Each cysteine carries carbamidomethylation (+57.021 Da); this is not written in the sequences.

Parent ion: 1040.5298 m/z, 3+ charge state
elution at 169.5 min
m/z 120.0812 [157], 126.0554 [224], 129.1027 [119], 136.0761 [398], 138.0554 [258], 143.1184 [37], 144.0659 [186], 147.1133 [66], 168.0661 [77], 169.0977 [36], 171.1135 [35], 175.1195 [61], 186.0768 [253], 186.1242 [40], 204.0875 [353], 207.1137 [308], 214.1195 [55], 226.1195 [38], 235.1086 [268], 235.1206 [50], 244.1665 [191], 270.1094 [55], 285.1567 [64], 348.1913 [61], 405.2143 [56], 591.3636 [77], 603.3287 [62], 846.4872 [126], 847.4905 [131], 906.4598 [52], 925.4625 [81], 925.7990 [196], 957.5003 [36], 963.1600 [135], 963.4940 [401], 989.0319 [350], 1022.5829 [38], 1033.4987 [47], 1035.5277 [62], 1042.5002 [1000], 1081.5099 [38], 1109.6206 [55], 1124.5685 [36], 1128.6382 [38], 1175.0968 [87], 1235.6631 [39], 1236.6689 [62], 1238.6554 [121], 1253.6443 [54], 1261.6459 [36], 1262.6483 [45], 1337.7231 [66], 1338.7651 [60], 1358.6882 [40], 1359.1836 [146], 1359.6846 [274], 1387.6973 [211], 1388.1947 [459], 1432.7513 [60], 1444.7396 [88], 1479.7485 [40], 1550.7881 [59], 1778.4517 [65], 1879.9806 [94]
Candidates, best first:
1. AYIGPDGVTYAVTYVANEGGFQPSAPHIPK (90%)
PTMs: none | Calculated monoisotopic mass: 3118.5400 Da | Cleavages seen: 9 of 29 | Source protein: LCP18 (692371, O96052) | Residues: 75-104 | Precursor neutral mass: 3118.568 Da
Peak annotations:
m/z 120.0812 [157] [F immonium], 126.0554 [224] [?], 129.1027 [119] [y_1-H2O], 136.0761 [398] [Y immonium], 138.0554 [258] [?], 143.1184 [37] [?], 144.0659 [186] [?], 147.1133 [66] [y_1], 168.0661 [77] [?], 169.0977 [36] [?], 171.1135 [35] [?], 175.1195 [61] [?], 186.0768 [253] [?], 186.1242 [40] [?], 204.0875 [353] [?], 207.1137 [308] [a_2], 214.1195 [55] [?], 226.1195 [38] [?], 235.1086 [268] [b_2], 235.1206 [50] [?], 244.1665 [191] [y_2], 270.1094 [55] [GPD internal], 285.1567 [64] [VAN internal], 348.1913 [61] [b_3], 405.2143 [56] [b_4], 591.3636 [77] [y_5], 603.3287 [62] [PSAPHI internal], 846.4872 [126] [y_8], 847.4905 [131] [y_8+i], 906.4598 [52] [y_17^2], 925.4625 [81] [?], 925.7990 [196] [?], 957.5003 [36] [?], 963.1600 [135] [?], 963.4940 [401] [?], 989.0319 [350] [?], 1022.5829 [38] [?], 1033.4987 [47] [?], 1035.5277 [62] [?], 1042.5002 [1000] [?], 1081.5099 [38] [?], 1109.6206 [55] [?], 1124.5685 [36] [?], 1128.6382 [38] [?], 1175.0968 [87] [?], 1235.6631 [39] [y_12], 1236.6689 [62] [?], 1238.6554 [121] [?], 1253.6443 [54] [?], 1261.6459 [36] [?], 1262.6483 [45] [?], 1337.7231 [66] [?], 1338.7651 [60] [?], 1358.6882 [40] [?], 1359.1836 [146] [?], 1359.6846 [274] [?], 1387.6973 [211] [?], 1388.1947 [459] [?], 1432.7513 [60] [?], 1444.7396 [88] [?], 1479.7485 [40] [?], 1550.7881 [59] [?], 1778.4517 [65] [?], 1879.9806 [94] [?]

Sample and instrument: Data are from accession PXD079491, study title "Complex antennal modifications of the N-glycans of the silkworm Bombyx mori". Organism: Bombyx mori. Sample conditions: extract: HILIC glycopeptide enrichment, trypsin in-solution digest. Digestion protease: trypsin. Acquisition: HCD on Q Exactive HF.